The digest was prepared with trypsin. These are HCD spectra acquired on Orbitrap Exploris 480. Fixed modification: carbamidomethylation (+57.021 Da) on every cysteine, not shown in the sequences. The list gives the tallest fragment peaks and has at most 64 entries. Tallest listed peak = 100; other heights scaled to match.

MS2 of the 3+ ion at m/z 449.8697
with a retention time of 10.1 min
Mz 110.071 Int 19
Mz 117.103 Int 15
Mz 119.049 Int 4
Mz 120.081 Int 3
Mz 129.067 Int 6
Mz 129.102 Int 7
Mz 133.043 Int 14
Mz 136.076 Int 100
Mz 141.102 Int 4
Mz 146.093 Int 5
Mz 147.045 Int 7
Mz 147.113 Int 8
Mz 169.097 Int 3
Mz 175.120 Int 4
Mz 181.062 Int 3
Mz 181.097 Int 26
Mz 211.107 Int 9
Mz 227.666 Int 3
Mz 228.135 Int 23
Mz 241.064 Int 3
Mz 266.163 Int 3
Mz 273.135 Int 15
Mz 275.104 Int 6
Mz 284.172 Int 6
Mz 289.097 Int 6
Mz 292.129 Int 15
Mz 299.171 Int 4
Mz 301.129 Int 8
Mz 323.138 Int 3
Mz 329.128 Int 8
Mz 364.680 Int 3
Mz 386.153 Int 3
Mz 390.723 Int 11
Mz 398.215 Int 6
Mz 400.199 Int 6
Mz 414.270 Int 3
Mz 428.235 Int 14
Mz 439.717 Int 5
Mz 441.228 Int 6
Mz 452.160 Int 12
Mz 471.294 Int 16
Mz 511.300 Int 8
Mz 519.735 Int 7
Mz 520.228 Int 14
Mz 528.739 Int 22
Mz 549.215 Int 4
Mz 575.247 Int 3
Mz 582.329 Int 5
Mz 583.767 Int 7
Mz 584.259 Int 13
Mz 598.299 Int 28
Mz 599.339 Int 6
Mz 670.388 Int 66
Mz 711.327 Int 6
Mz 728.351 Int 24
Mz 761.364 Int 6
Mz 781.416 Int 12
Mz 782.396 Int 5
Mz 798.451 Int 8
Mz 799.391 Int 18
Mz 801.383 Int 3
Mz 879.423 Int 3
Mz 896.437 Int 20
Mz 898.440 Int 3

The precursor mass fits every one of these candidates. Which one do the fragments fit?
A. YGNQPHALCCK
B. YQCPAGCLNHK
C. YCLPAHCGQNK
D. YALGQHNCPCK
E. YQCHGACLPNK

Best fit: B
Matched b and y ions stand at 1 for A, 13 for B, 1 for C, 1 for D and 6 for E.

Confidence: 0.99
Labelled peaks:
- 110.071: imm H
- 129.067: AG internal
- 129.102: y1-18
- 133.043: imm C(cam)
- 136.076: imm Y
- 141.102: PA-28 internal
- 147.113: y1
- 169.097: PA internal
- 266.163: y2-18
- 275.104: b2-17
- 284.172: y2
- 289.097: QC internal
- 292.129: b2
- 329.128: CPA internal
- 364.680: y6^2
- 398.215: y3
- 400.199: y7^2
- 452.160: b3
- 511.300: y4
- 520.228: y9-17^2
- 528.739: y9^2
- 549.215: b4
- 584.259: y10-17^2
- 711.327: y6-17
- 728.351: y6
- 799.391: y7
- 879.423: y8-17
- 896.437: y8
Likely interfering peptide: VQAQGPGLK, 2+, precursor 449.26. Ions: b2 228.135, b3 299.171, y4 414.270, y5 471.294, y7 670.388, y8 798.451